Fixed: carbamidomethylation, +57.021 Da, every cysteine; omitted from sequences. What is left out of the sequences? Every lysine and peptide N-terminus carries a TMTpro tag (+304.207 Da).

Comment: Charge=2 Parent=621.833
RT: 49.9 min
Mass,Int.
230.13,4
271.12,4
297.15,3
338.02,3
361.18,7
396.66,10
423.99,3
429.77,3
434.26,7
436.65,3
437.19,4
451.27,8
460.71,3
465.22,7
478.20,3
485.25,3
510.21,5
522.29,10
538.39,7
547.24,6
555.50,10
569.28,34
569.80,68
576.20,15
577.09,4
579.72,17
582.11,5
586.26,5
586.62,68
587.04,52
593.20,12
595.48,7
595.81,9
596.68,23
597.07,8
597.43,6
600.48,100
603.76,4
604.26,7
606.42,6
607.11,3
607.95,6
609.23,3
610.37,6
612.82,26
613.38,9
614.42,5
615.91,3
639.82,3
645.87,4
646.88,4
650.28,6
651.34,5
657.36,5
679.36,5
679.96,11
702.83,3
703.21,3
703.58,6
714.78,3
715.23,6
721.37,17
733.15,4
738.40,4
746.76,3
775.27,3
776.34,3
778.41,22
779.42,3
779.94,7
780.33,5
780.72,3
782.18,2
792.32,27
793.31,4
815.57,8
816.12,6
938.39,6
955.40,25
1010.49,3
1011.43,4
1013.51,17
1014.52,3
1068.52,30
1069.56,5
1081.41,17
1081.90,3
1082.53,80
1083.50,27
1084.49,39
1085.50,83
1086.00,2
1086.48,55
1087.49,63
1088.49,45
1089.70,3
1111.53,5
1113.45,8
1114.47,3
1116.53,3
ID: CGAQAYLR
Assignment confidence: 0.90
Modified residues: only the fixed ones | Elemental formula: C47[13C]7H88N14[15N]2O15S | Monoisotopic mass: 1241.6511 Da | Share of listed intensity explained: 17% | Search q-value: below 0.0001 | Precursor neutral mass: 1241.651 Da | Stretches of unproven order: G2-A3, Q4-A5
What each peak is: 451.27 -> y3; 650.28 -> y5; 778.41 -> y7; 465.22 -> b1; 593.20 -> b3; 792.32 -> b5; 955.40 -> b6; 1068.52 -> b7; 271.12 -> y2-NH3; 434.26 -> y3-NH3; 938.39 -> b6-NH3; 437.19 -> a1; 522.29 -> b2 or y4; 721.37 -> y6 or b4; 612.82 -> p-H2O(2+); 779.42 -> y7 iso1; 793.31 -> b5 iso1; 1069.56 -> b7 iso1

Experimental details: Sample from Streptomyces formicae. Conditions of this sample: material: whole-cell biomass; medium: SFM agar; time: 5 days growth. The protein sample was treated with trypsin for digestion. For these measurements the instrument was Orbitrap Eclipse and fragmentation was done by CID. Fragments were measured at unit resolution, so match them within 0.5 m/z.